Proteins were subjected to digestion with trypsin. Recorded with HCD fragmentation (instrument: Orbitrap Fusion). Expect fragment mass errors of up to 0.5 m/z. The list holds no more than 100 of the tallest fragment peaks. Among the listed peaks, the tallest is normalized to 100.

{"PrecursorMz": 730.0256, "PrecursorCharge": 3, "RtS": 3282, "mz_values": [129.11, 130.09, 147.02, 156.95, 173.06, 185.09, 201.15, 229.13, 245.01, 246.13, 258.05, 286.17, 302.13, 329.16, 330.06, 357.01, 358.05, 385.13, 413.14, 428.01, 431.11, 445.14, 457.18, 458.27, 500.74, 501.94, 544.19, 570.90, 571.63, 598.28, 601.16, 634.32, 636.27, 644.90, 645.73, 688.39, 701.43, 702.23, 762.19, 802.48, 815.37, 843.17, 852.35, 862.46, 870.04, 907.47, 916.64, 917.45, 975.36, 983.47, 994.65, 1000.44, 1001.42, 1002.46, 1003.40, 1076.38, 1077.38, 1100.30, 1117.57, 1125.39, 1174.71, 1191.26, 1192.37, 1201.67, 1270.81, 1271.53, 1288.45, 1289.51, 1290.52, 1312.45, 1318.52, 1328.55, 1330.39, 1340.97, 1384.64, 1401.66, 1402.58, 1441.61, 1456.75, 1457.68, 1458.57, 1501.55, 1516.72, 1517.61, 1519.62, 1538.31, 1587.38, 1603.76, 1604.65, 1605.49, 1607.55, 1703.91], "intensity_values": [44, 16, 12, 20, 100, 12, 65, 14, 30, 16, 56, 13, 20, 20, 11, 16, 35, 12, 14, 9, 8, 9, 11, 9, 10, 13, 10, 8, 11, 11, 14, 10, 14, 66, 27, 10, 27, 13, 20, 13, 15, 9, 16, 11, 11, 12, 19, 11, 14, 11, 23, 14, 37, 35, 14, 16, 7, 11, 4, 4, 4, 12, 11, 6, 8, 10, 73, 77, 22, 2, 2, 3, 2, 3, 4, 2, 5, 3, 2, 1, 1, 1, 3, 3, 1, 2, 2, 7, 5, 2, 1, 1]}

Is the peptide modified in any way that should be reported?
No, there is none to report.

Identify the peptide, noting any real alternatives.
SLGVEVSDLPDTNVEEDNKK [99%]

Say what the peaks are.
| m/z | ion |
|---|---|
| 147.02 | y1 |
| 173.06 | a2 |
| 201.15 | b2 |
| 258.05 | b3 |
| 357.01 | b4 |
| 431.11 | y7(2+) |
| 598.28 | b12-H2O(2+) |
| 644.90 | y11(2+) |
| 701.43 | y12(2+) |
| 762.19 | y6 |
| 802.48 | y14(2+) |
| 852.35 | y15(2+) |
| 907.47 | y16-H2O(2+) |
| 916.64 | y16(2+) |
| 975.36 | y8 |
| 994.65 | y18(2+) |
| 1076.38 | y9 |
| 1077.38 | y9 M+1 |
| 1288.45 | y11 |
| 1401.66 | y12 |
| 1516.72 | y13 |
| 1517.61 | y13 M+1 |
| 1603.76 | y14 |
| 1604.65 | y14 M+1 |

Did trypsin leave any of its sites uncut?
1 skipped, after K19.

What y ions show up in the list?
y1, y6, y7, y8, y9, y11, y12, y13, y14, y15, y16 and y18.

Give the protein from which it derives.
Endoplasmic reticulum transmembrane protein (bcap31.L, Q6DFT8), residues 162 to 181.